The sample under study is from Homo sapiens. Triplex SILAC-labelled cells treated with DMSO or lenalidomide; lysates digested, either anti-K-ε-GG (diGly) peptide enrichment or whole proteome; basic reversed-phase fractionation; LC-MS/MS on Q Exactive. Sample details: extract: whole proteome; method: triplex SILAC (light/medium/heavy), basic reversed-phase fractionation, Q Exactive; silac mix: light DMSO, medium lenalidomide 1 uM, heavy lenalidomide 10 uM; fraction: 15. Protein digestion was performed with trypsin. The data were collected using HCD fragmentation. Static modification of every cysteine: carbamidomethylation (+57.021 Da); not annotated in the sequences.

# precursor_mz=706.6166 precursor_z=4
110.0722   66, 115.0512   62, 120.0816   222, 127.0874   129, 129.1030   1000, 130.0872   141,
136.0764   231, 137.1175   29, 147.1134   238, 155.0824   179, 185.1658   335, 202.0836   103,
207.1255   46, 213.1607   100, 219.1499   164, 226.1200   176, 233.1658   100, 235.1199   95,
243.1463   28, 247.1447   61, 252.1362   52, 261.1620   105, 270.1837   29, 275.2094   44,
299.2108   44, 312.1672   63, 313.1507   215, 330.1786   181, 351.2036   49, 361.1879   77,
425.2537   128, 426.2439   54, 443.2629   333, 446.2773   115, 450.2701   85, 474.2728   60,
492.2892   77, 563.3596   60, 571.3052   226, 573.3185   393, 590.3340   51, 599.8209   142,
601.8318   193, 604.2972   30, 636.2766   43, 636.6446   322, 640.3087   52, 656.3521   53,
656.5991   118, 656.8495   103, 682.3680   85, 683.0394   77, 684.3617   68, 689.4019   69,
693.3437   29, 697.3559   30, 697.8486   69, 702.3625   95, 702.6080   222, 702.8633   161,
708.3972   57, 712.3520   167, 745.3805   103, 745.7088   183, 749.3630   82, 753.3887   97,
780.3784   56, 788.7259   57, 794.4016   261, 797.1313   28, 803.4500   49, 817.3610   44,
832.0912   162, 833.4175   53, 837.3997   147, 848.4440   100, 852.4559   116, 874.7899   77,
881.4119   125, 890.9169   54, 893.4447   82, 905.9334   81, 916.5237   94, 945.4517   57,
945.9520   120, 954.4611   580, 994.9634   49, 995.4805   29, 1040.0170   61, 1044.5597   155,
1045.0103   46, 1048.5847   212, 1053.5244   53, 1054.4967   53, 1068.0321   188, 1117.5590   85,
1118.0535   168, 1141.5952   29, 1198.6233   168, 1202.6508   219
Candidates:
#1 SNKIFVGGIPHNCGETELREYFKK (prob. 99%)
Modifications: only the fixed ones
Explained intensity: 59%
Protein: DAZ-associated protein 1 (DAZAP1, Q96EP5)
Protein positions: 112-135
Residues the ladder does not order: S1-N2, C13-E17, L18-F22
Annotated peaks:
mz,ion
129.1030,y(1)-H2O
954.4611,y(15)(2+)
443.2629,b(4)
636.6446,y(15)(3+)
794.4016,y(20)(3+)
147.1134,y(1)
136.0764,immonium Y
120.0816,immonium F
702.6080,p-NH3(4+) isotope
313.1507,b(3)-NH3
1068.0321,y(18)(2+)
745.7088,y(19)(3+) isotope
330.1786,b(3)
1118.0535,y(19)(2+) isotope
712.3520,y(18)(3+)
219.1499,internal-FV-CO
832.0912,y(21)(3+)
702.8633,p-NH3(4+) 2nd isotope
837.3997,y(13)(2+)
130.0872,y(1)-NH3
425.2537,b(4)-H2O
945.9520,y(15)-NH3(2+)
261.1620,internal-IF
202.0836,b(2)
745.3805,y(19)(3+)
233.1658,internal-IF-CO
702.3625,p-NH3(4+)
235.1199,internal-PH
916.5237,b(9)
1117.5590,y(19)(2+)
905.9334,y(14)(2+)
874.7899,y(22)(3+)
492.2892,y(7)(2+)
361.1879,internal-FVGG
689.4019,b(6)
110.0722,immonium H
312.1672,b(3)-H2O
115.0512,internal-GG
247.1447,internal-FV
945.4517,y(15)-H2O(2+)
780.3784,y(12)(2+)
590.3340,b(5)
803.4500,b(8)
207.1255,internal-PH-CO
275.2094,y(2)
604.2972,y(14)(3+)
697.3559,y(5)-NH3
693.3437,y(17)(3+)
243.1463,internal-NK
Probable second peptide in the scan: VIGPPVVLNCSQK [z=2] - b(2) 213.1607, b(3) 270.1837, b(6) 563.3596, y(5) 636.2766, y(6) 749.3630, y(9) 1044.5597, y(11) 1198.6233